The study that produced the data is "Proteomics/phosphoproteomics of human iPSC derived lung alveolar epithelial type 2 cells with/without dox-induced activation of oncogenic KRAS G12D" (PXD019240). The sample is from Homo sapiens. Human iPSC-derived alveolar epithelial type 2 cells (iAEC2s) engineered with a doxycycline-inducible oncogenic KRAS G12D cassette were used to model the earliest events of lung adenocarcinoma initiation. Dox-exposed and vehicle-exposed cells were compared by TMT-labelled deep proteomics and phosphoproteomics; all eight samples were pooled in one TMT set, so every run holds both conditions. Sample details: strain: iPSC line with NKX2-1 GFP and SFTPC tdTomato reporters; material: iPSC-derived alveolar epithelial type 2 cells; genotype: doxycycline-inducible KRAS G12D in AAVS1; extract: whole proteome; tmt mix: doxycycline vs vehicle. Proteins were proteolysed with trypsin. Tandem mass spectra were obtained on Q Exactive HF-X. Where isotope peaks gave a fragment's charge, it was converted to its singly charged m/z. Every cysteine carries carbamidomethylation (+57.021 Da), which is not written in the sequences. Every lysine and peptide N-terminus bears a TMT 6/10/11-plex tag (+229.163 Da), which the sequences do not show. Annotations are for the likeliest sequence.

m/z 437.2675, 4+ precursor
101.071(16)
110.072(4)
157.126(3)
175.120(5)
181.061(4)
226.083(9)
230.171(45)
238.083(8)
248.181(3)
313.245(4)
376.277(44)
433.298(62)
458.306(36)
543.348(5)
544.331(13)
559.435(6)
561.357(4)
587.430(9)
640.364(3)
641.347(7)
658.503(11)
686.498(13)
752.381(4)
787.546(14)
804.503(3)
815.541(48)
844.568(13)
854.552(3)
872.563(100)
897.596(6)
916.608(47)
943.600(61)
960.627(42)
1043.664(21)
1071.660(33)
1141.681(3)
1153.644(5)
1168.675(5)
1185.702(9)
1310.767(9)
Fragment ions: 376.28 [y(1) +K], 433.30 [y(2) +G], 561.36 [y(3) +Q], 587.43 [b(1) +K], 686.50 [b(2) +V], 815.54 [b(3) +E], 872.56 [b(4) +G], 943.60 [b(5) +A], 1071.66 [b(6) +Q], 1185.70 [b(7) +N], 543.35 [y(3)-H2O], 544.33 [y(3)-NH3], 854.55 [b(4)-H2O], 1168.68 [b(7)-NH3], 559.44 [a(1)], 658.50 [a(2)], 787.55 [a(3)], 844.57 [a(4)], 1043.66 [a(6)], 101.07 [immonium Q], 230.17 [intact tag]
ID: KVEGAQNQGK, 99%
Modified residues: only the fixed ones | Chemical formula: C67[13C]12H135N18[15N]3O22 | Theoretical neutral mass: 1745.0404 Da | Error: +0.3 ppm | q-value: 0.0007 | Protein match: Ribosome-binding protein 1 (RRBP1, Q9P2E9) | Measured neutral mass: 1745.041 Da | Order not shown by the fragments: none